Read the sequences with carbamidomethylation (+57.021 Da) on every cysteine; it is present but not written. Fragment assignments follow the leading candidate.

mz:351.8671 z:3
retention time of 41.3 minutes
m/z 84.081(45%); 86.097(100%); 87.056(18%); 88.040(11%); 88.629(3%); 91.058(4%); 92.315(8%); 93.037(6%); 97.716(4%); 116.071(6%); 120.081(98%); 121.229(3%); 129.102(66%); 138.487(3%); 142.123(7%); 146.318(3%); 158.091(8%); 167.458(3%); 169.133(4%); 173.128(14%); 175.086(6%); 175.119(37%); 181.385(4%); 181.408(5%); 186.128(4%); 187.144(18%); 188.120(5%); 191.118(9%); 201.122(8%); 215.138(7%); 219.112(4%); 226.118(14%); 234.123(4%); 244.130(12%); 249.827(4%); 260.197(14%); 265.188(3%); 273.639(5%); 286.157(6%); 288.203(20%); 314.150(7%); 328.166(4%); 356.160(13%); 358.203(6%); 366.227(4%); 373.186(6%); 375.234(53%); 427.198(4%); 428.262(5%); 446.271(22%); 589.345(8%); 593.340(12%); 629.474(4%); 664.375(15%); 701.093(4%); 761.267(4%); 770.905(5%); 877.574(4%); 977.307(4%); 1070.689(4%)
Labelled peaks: y1 +R = 175.119, y2 +L = 288.203, y3 +S = 375.234, y3^2 = 188.120, y4 +A = 446.271, y5 +F = 593.340, y6 +A = 664.375, y1-17 = 158.091, y3-17 = 358.203, y4-18 = 428.262, b3-17 = 373.186, a1 = 87.056, a2 = 234.123, int SL-28 = 173.128, int AF-28 = 191.118, int SL = 201.122, int AF = 219.112, K-17 immonium = 84.081, L/I immonium = 86.097, F immonium = 120.081
Proposed peptide: NFKAFASLR [0.99]
Modifications: none
Elemental formula: C49H76N14O12
Theoretical neutral mass: 1052.5767 Da
Mass error: +2.6 ppm
Cleavages seen: 6 of 8
Taxon: Mus musculus
Order not shown by the fragments: N1-K3

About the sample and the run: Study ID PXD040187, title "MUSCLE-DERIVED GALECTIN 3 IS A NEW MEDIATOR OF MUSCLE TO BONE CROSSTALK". Material from Mus musculus was analysed. The digestion used trypsin. Spectrometer: Q Exactive.